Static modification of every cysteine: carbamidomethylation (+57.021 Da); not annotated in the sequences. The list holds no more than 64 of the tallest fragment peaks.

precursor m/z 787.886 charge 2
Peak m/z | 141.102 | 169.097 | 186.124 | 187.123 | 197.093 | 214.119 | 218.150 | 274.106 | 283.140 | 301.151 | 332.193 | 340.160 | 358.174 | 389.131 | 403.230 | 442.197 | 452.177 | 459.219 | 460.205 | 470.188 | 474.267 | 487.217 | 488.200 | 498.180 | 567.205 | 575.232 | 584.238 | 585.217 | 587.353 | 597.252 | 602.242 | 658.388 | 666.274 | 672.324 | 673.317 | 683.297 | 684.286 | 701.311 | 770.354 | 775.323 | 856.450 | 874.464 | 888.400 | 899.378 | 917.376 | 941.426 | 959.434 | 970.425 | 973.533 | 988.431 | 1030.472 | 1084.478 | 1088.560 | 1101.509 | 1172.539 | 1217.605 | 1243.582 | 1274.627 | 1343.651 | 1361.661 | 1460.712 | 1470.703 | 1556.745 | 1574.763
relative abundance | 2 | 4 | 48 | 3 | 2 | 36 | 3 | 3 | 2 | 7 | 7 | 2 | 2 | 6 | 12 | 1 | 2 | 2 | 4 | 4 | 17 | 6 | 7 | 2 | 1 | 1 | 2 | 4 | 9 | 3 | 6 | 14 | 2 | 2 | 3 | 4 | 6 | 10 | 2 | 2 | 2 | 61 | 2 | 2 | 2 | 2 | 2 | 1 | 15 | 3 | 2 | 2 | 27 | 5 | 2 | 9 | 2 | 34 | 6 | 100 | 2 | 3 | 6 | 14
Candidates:
#1 NVSGEDVSEALAANAK (confidence 0.99)
Mods: none | Elemental formula: C64H107N19O27 | Calculated mass: 1573.7584 Da | Cleavages seen: 13 of 15 | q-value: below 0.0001 | Residues the ladder does not order: S8-E9, A15-K16
Assignments:
a2+	186.124
b2-NH3+	197.093
b2+	214.119
y2+	218.150
b3-H2O+	283.140
b3+	301.151
y3+	332.193
b4-H2O+	340.160
b4+	358.174
internal-SGED	389.131
y4+	403.230
a5+	459.219
b5-NH3+	470.188
y5+	474.267
b5+	487.217
b6-H2O+	584.238
b6-NH3+	585.217
y6+	587.353
b6+	602.242
y7+	658.388
y14-H2O++	672.324
a7+	673.317
b7-H2O+	683.297
b7-NH3+	684.286
b7+	701.311
y9-H2O+	856.450
y9+	874.464
b9-H2O+	899.378
b9+	917.376
b10-H2O+	970.425
y10+	973.533
b10+	988.431
b11-NH3+	1084.478
y11+	1088.560
b11+	1101.509
b12+	1172.539
y12+	1217.605
b13+	1243.582
y13+	1274.627
y14-H2O+	1343.651
y14+	1361.661
y15+	1460.712
p+	1574.763

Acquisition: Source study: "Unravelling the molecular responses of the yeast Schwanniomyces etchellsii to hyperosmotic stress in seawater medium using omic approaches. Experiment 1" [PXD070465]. Sample details: organism: Schwanniomyces etchellsii; strain: CECT 11406; material: yeast cells. For digestion, trypsin was used. What were the spectra measured on? TripleTOF 6600+.